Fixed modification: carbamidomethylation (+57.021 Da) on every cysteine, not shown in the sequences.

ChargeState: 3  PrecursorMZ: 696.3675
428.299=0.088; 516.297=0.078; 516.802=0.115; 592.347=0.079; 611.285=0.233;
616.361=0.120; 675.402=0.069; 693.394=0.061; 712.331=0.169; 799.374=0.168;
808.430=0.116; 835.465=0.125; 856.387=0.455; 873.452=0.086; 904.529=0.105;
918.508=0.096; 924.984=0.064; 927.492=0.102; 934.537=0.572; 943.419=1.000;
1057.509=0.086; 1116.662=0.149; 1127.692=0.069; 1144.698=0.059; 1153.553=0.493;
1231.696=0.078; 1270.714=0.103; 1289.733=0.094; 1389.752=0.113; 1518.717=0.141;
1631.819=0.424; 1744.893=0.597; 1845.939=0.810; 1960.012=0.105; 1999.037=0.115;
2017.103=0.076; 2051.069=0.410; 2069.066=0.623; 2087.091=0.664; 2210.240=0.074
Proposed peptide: AGLTLLEHVPISGSTM(ox)TSTR
ID confidence: confident
Lower-ranked matches: none found
Modifications: oxidation on M16
Elemental formula: C88H151N25O31S
Calculated mass: 2086.0729 Da
Intensity explained: 69%
Bond coverage: 12 of 19
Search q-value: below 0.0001
Observed mass: 2086.081 Da
Interpreted peaks:
428.299=0.088 "n/a"; 516.297=0.078 "b10²⁺"; 516.802=0.115 "n/a"; 592.347=0.079 "n/a"; 611.285=0.233 "y5";
616.361=0.120 "b12²⁺"; 675.402=0.069 "n/a"; 693.394=0.061 "n/a"; 712.331=0.169 "y6"; 799.374=0.168 "y7";
808.430=0.116 "n/a"; 835.465=0.125 "b8"; 856.387=0.455 "y8"; 873.452=0.086 "n/a"; 904.529=0.105 "n/a";
918.508=0.096 "n/a"; 924.984=0.064 "n/a"; 927.492=0.102 "n/a"; 934.537=0.572 "b9"; 943.419=1.000 "y9";
1057.509=0.086 "n/a"; 1116.662=0.149 "n/a"; 1127.692=0.069 "n/a"; 1144.698=0.059 "n/a"; 1153.553=0.493 "y11";
1231.696=0.078 "b12"; 1270.714=0.103 "b13-H2O"; 1289.733=0.094 "n/a"; 1389.752=0.113 "n/a"; 1518.717=0.141 "y14";
1631.819=0.424 "y15"; 1744.893=0.597 "y16"; 1845.939=0.810 "y17"; 1960.012=0.105 "n/a"; 1999.037=0.115 "y19-NH3";
2017.103=0.076 "n/a"; 2051.069=0.410 "n/a"; 2069.066=0.623 "n/a"; 2087.091=0.664 "precursor"; 2210.240=0.074 "n/a"

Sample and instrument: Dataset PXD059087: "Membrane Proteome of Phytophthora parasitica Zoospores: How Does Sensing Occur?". organism=Phytophthora nicotianae. Sample details: material: zoospore flagella membrane fraction; time: zoospore stage; medium: V8 liquid medium, then 2% water agar for 7 days, zoospores released in water; extract: membrane-enriched (Mem-PER), SDS-PAGE gel band in-gel tryptic digest. The peptides come from proteins digested with trypsin. Mass spectrometer: timsTOF Pro.